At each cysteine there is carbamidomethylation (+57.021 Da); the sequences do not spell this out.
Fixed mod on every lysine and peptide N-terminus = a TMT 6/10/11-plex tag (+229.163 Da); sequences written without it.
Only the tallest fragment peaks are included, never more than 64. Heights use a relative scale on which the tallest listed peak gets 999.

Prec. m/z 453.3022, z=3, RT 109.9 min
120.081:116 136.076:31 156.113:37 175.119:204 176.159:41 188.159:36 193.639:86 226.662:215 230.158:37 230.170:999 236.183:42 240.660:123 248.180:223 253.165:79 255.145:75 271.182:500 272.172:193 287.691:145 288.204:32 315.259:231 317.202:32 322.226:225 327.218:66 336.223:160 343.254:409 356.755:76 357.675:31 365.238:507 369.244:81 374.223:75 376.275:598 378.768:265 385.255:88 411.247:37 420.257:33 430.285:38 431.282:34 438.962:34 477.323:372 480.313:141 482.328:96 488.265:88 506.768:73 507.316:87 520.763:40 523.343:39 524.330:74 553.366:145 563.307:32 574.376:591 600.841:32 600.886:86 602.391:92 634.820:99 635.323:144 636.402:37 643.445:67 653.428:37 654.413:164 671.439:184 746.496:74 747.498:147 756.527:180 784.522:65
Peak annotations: y1 at 376.28 | y2 at 477.32 | y3 at 574.38 | y3 2+ at 287.69 | b1 2+ at 193.64 | b4 at 671.44 | b4 2+ at 336.22 | b5 at 784.52 | y2-H2O 2+ at 230.16 | b2-NH3 at 482.33 | b3-NH3 at 553.37 | b4-H2O at 653.43 | b4-NH3 at 654.41 | b4-H2O 2+ at 327.22 | a4 at 643.45 | a5 at 756.53 | cleaved tag at 230.17
Proposed peptide: RLATLPTK (confidence 98%)
PTMs: only the fixed ones
Theoretical neutral mass: 1356.8859 Da
Bond coverage: 5 of 7
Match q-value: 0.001
From protein: Phosphatidylinositol 4-kinase beta (PI4KB, Q9UBF8)
Protein's organism: Homo sapiens
Observed mass: 1356.885 Da

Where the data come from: Biological source: Homo sapiens. Recorded for this sample: material: lung tissue; clinical group: never-smoker lung adenocarcinoma without EGFR or ALK alteration; extract: tryptic peptides, high-pH reversed-phase fraction, global proteome; fraction: 22. Protease for the digest: trypsin. Note that the data were acquired on Q Exactive with HCD fragmentation.